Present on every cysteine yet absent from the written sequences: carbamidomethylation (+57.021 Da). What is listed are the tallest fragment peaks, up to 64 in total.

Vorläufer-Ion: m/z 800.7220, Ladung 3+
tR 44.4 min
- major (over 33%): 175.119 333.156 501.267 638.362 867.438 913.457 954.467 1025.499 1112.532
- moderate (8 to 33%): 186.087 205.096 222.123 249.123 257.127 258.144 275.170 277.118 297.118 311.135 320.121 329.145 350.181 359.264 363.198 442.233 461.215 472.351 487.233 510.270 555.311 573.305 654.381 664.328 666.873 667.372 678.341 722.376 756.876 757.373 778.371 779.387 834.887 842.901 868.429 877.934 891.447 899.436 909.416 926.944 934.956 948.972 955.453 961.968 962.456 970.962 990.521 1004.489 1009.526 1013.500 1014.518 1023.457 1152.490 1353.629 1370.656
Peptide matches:
1. FGQQAALENASK[Carbamyl]SASGGDKFTSR (prob. 80%)
Peak labels: 175.12 [y1]; 363.20 [y3]; 510.27 [y4]; 638.36 [y5]; 867.44 [y8]; 954.47 [y9]; 1025.50 [y10]; 1112.53 [y11]; 1370.66 [y13]; 778.37 [y15++]; 842.90 [y16++]; 899.44 [y17++]; 934.96 [y18++]; 205.10 [b2]; 333.16 [b3]; 461.22 [b4]; 1353.63 [y13-NH3]; 961.97 [y19-NH3++]

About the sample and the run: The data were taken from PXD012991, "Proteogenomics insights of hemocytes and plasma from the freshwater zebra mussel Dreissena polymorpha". The sample was prepared from Dreissena polymorpha. Proteins were subjected to digestion with trypsin. Data were collected on Q Exactive.